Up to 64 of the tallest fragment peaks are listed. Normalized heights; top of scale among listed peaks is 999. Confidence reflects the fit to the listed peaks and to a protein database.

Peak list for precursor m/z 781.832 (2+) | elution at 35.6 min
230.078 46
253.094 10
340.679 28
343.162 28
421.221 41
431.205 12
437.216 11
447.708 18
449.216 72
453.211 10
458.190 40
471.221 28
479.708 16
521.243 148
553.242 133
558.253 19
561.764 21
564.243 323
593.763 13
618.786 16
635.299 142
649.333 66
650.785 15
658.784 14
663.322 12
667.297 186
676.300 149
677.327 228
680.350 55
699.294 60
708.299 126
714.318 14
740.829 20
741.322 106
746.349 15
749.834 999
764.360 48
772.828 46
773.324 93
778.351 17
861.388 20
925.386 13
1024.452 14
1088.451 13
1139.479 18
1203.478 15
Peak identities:
437.22: y3 +RDF
680.35: y5 +SR
553.24: y8++ +YM[Oxidation]D
667.30: y10++ +LD
230.08: b2 +ND
343.16: b3 +L
458.19: b4 +D
699.29: b11++
663.32: y5-NH3
778.35: y6-NH3
925.39: y7-NH3
1088.45: y8-NH3
521.24: y8-CH4SO++
1203.48: y9-NH3
635.30: y10-CH4SO++
658.78: y10-NH3++
749.83: prec-CH4SO++
772.83: prec-H2O++
773.32: prec-NH3++
Match: NDLDYM[Oxidation]DSRRDF (99%)
PTMs: oxidation on M6
Molecular formula: C64H95N19O25S
Calculated monoisotopic mass: 1561.6467 Da
Bonds covered: 6 of 11
Taxon: Homo sapiens
Residues the ladder does not order: N1-D2, Y5-D7, S8-R9, R10-D11

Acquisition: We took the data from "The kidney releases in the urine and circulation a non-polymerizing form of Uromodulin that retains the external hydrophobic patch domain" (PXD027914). The sample was taken from Homo sapiens. Sample conditions: method: Orbitrap Fusion Lumos, chymotrypsin digest, EThcD. Peptides were generated by digestion with chymotrypsin. Spectra were acquired by HCD fragmentation.